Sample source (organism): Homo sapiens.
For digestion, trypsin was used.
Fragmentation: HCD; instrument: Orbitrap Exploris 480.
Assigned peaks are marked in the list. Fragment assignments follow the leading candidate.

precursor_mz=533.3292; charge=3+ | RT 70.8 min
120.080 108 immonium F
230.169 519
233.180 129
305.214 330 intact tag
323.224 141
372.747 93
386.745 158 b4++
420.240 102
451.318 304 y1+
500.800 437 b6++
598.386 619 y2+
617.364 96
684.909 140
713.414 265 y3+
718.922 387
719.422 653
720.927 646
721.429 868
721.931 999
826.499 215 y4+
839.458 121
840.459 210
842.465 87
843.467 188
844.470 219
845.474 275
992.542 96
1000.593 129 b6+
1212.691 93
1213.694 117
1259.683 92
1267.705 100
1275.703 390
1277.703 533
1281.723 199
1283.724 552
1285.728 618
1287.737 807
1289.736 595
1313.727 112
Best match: LPEK[+304.2071]LDFK[+304.2071] - 95%
Molecular formula: C63[13C]14H126N12[15N]4O19; Precursor error: -4.9 ppm; Share of listed intensity explained: 20%; Protein: Quinone oxidoreductase (CRYZ, Q08257); Taxon: Homo sapiens